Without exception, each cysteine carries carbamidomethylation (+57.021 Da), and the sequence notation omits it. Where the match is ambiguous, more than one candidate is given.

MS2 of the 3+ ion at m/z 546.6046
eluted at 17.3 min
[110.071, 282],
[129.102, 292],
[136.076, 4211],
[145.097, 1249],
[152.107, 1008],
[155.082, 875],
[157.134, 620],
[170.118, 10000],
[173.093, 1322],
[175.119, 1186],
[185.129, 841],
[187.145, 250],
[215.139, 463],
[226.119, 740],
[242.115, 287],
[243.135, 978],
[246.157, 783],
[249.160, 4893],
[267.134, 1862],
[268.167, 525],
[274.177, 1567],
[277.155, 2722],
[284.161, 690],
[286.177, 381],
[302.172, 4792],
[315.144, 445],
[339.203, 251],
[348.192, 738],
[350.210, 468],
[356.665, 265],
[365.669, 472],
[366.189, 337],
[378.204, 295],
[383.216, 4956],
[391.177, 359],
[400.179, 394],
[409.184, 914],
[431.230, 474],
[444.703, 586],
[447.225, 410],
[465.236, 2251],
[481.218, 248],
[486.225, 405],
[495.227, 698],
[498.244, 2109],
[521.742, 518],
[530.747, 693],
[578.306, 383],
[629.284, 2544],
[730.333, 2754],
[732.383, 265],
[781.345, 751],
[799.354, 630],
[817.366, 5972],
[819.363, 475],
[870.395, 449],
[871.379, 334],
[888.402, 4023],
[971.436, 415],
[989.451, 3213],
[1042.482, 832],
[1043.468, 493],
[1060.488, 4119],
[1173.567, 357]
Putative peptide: SK(+86.04)YLATASTMDHAR, probability 90%
Molecular formula: C69H112N20O24S | Bond coverage: 12 of 13 | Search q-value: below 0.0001 | Measured neutral mass: 1636.792 Da | Stretches of unproven order: S1-K2
Peak labels:
110.071 → imm(H)
136.076 → imm(Y)
145.097 → int(AT-CO)
155.082 → int(AT-H2O)
157.134 → int(LA-CO)
173.093 → int(AT)
175.119 → y1
185.129 → int(LA)
246.157 → y2
249.160 → int(YL-CO)
268.167 → int(LAT-H2O)
274.177 → a2
277.155 → int(YL)
284.161 → b2-H2O
286.177 → int(LAT)
302.172 → b2
315.144 → y5^2
348.192 → int(YLA)
350.210 → int(K(+86.04)Y-CO)
356.665 → y6-H2O^2
365.669 → y6^2
366.189 → y3-NH3
378.204 → int(K(+86.04)Y)
383.216 → y3
400.179 → y7-H2O^2
409.184 → y7^2
444.703 → y8^2
447.225 → b3-H2O
465.236 → b3
481.218 → y4-NH3
486.225 → y9-H2O^2
495.227 → y9^2
498.244 → y4
521.742 → y10-H2O^2
530.747 → y10^2
629.284 → y5
730.333 → y6
799.354 → y7-H2O
817.366 → y7
870.395 → y8-H2O
871.379 → y8-NH3
888.402 → y8
971.436 → y9-H2O
989.451 → y9
1042.482 → y10-H2O
1043.468 → y10-NH3
1060.488 → y10
1173.567 → y11

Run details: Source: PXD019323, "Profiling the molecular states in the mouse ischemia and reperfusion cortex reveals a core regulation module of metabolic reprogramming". Taxonomy: Mus musculus. Protein digestion was performed with trypsin. Which instrument and fragmentation? Q Exactive Plus and HCD.